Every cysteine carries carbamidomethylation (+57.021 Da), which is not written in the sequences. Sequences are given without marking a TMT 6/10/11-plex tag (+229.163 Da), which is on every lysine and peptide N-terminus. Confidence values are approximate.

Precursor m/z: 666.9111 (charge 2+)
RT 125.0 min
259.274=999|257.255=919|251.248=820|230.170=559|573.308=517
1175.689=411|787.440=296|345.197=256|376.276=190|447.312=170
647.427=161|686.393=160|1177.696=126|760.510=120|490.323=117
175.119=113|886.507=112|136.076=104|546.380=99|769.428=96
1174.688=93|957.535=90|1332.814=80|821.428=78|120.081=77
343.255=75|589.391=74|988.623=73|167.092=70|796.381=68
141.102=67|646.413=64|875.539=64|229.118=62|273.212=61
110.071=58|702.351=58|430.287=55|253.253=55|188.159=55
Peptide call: DLDLTVAK, high
Calculated mass: 1331.8066 Da
Bonds covered: 7 of 7
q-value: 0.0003
Neutral mass: 1331.808 Da
Marked peaks: tag ion (230.170) | b1 (345.197) | y1 (376.276) | a2 (430.287) | y2 (447.312) | y3 (546.380) | b3 (573.308) | y4 (647.427) | b4 (686.393) | y5 (760.510) | b5-H2O (769.428) | b5 (787.440) | y6 (875.539) | b6 (886.507) | y7 (988.623) | precursor (1332.814)

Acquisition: Sample from Mytilus galloprovincialis. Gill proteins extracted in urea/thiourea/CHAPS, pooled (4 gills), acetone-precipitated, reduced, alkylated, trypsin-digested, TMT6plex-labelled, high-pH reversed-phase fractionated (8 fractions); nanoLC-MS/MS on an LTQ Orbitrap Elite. Sample conditions: run type: fraction series; material: gills; mixed conditions: control, solvent control (acetone) and TDCPP 10 µg/L at 7 and 28 days; extract: high pH reversed-phase peptide fraction; fraction: fraction 4. The peptides result from digestion with trypsin. What were the spectra measured on? LTQ Orbitrap Elite.